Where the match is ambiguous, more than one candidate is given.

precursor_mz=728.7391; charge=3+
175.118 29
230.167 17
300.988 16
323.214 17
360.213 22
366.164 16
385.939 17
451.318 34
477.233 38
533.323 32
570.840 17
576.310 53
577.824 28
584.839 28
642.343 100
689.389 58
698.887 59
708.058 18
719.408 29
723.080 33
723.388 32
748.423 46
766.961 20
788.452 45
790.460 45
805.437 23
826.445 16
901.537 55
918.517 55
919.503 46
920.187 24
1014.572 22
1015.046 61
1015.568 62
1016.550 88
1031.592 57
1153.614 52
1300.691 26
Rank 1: (+304.21)-LDK(+42.01)SQIHDIVLVGGSTR
Certainty: fairly confident, 90%
Other candidates: nothing close
Calculated mass: 2183.2235 Da
Precursor mass error: -12.8 ppm
Explained intensity: 64%
Bonds covered: 11 of 16
Neutral mass: 2183.195 Da
Assigned peaks:
175.118 29 y1
230.167 17 ?
300.988 16 ?
323.214 17 ?
360.213 22 ?
366.164 16 ?
385.939 17 ?
451.318 34 ?
477.233 38 y5
533.323 32 b2
570.840 17 ?
576.310 53 y6
577.824 28 ?
584.839 28 b7²⁺
642.343 100 b8²⁺
689.389 58 y7
698.887 59 b9²⁺
708.058 18 ?
719.408 29 ?
723.080 33 parent-NH3³⁺
723.388 32 ?
748.423 46 b10²⁺
766.961 20 ?
788.452 45 y8
790.460 45 b4
805.437 23 ?
826.445 16 y15²⁺
901.537 55 y9
918.517 55 b5
919.503 46 ?
920.187 24 ?
1014.572 22 b6-NH3
1015.046 61 ?
1015.568 62 ?
1016.550 88 y10
1031.592 57 b6
1153.614 52 y11
1300.691 26 ?

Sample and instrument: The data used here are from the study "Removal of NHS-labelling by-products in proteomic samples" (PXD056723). Species in the dataset: Homo sapiens and Bos taurus. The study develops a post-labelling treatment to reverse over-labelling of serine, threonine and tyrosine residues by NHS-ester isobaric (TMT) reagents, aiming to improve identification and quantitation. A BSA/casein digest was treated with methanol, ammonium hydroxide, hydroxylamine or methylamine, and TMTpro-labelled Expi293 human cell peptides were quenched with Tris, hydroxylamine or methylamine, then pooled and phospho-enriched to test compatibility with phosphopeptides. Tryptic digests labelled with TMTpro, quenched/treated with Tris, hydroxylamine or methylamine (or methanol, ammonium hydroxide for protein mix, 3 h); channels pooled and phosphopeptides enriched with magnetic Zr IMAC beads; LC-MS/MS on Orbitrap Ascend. Conditions of this sample: strain: Expi293; material: cell line tryptic peptides; treatment: Tris quench. Digestion enzyme: trypsin. Recorded with HCD fragmentation (instrument: Orbitrap Ascend).